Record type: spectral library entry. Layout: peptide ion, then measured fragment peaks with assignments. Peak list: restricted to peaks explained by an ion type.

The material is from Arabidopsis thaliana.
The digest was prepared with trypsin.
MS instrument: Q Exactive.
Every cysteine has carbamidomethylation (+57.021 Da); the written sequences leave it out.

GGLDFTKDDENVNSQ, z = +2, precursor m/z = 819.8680
490.2313 9 b5
591.2808 11 b6
596.7642 9 b11(2+)
646.2947 8 b12(2+)
834.4012 14 b8
931.4145 9 b9-H2O
949.4298 32 b9
1031.4347 9 y9-NH3
1048.4624 13 y9
1060.4563 10 b10-H2O
1078.4720 49 b10
1132.4857 16 y10-NH3
1149.5046 15 y10
1175.4958 24 b11-NH3
1192.5146 100 b11
1263.5875 23 a12
1273.5654 29 b12-H2O
1291.5842 82 b12
1296.5669 8 y11
1387.6127 15 b13-H2O
1405.6260 56 b13
1474.6377 8 b14-H2O
1492.6593 11 b14
Probability correct: 99%

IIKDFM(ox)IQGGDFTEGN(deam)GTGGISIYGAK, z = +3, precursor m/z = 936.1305
438.2362 19 y4
470.2931 4 b4
551.3256 5 y5
560.7787 3 y12-H2O(2+)
638.3535 23 y6
700.4014 5 b6-CH4SO
704.3459 4 y15-H2O(2+)
732.8666 3 b13-H2O(2+)
751.4382 4 y7
764.4020 13 b6
808.4678 10 y8
865.4835 41 y9
877.4846 9 b7
966.5289 20 y10
1005.5465 9 b8
1023.5490 31 y11
1138.5758 39 y12
1177.5853 14 y13-H2O
1195.5985 100 y13
1234.6243 19 b11
1306.6366 6 y14-H2O
1324.6348 32 y14
1425.6938 15 y15
Probability correct: 98%